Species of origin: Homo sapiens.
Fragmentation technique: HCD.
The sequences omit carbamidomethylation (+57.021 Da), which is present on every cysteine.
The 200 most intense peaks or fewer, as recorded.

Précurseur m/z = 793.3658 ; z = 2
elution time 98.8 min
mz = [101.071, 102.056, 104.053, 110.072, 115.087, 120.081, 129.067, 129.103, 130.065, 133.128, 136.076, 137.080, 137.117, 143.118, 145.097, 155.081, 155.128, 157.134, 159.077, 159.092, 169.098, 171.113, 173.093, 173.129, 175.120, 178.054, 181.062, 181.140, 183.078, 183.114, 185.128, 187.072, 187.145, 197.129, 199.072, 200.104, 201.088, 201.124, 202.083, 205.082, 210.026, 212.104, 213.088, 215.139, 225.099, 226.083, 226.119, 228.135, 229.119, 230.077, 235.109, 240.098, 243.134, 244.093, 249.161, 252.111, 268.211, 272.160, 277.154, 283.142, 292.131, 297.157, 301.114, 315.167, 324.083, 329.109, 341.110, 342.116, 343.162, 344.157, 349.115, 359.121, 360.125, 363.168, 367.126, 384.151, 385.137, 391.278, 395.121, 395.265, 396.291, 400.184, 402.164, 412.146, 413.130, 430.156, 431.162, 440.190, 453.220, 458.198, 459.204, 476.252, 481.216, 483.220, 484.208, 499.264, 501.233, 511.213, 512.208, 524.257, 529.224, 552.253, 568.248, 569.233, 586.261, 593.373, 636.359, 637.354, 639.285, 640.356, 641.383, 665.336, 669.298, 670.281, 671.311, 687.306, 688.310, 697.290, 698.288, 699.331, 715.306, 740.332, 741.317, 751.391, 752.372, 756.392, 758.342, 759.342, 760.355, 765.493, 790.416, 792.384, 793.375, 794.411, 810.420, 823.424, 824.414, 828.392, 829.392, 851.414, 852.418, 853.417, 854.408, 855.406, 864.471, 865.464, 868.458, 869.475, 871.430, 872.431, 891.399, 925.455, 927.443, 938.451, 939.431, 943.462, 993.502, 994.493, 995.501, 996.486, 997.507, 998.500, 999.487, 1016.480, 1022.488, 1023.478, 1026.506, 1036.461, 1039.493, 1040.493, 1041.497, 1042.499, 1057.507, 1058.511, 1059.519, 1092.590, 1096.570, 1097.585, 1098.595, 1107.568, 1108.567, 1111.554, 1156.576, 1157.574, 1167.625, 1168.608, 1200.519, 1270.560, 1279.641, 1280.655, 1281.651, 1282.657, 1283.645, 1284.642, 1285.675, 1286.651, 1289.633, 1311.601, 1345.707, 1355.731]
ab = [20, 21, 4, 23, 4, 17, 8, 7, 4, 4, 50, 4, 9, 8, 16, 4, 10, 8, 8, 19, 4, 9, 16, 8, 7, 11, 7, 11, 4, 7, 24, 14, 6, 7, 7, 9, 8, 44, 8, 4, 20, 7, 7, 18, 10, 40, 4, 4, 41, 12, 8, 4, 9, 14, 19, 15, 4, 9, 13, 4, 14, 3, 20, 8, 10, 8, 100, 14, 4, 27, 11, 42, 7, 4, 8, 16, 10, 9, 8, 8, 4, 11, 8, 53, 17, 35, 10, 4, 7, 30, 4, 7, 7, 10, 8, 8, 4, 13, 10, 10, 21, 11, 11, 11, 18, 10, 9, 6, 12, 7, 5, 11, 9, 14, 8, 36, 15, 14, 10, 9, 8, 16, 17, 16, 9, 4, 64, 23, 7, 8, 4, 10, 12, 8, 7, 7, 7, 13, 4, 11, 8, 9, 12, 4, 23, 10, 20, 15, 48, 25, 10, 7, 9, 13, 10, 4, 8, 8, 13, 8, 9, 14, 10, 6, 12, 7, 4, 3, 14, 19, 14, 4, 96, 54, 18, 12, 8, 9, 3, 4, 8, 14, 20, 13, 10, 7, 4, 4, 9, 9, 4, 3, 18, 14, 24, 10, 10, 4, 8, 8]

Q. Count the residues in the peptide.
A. 14 residues.

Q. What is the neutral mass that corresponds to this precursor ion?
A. Using (m/z − 1.00728) × 2, the mass is 1584.717 Da.

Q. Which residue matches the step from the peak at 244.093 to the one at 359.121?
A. The distance between the peaks is 115.028, which fits the residue mass of aspartate (D), 115.027.

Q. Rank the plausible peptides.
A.
1. ENDAVWLATQNHST (prob. 99%)

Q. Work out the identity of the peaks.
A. 344.157 y3, 458.198 y4, 586.261 y5, 687.306 y6, 758.342 y7, 871.430 y8, 1057.507 y9, 1156.576 y10, 244.093 b2, 359.121 b3, 430.156 b4, 529.224 b5, 715.306 b6, 828.392 b7, 440.190 y4-H2O, 568.248 y5-H2O, 569.233 y5-NH3, 669.298 y6-H2O, 670.281 y6-NH3, 740.332 y7-H2O, 741.317 y7-NH3, 853.417 y8-H2O, 854.408 y8-NH3, 1039.493 y9-H2O, 1040.493 y9-NH3, 226.083 b2-H2O, 341.110 b3-H2O, 412.146 b4-H2O, 413.130 b4-NH3, 511.213 b5-H2O, 697.290 b6-H2O, 102.056 a1, 402.164 a4, 501.233 a5, 143.118 int. AV-CO, 145.097 int. AT-CO, 155.081 int. AT-H2O, 157.134 int. LA-CO, 159.077 int. DA-CO, 171.113 int. AV, 173.093 int. AT, 185.128 int. LA, 187.072 int. DA, 202.083 int. ND-CO, 225.099 int. HS, 230.077 int. ND, 252.111 int. NH, 301.114 int. NDA, 400.184 int. NDAV, 481.216 int. TQNH, 101.071 immonium Q, 110.072 immonium H, 159.092 immonium W, 342.116 b3-H2O isotope, 360.125 b3 isotope, 431.162 b4 isotope, 459.204 y4 isotope, 688.310 y6 isotope, 698.288 b6-H2O isotope, 759.342 y7 isotope, 829.392 b7 isotope, 855.406 y8-NH3 isotope, 872.431 y8 isotope, 1041.497 y9-NH3 isotope, 1042.499 y9-NH3 2nd isotope, 1058.511 y9 isotope, 1059.519 y9 2nd isotope, 1157.574 y10 isotope

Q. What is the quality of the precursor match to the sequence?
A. theoretical_mz=793.3657; error=+0.1 ppm.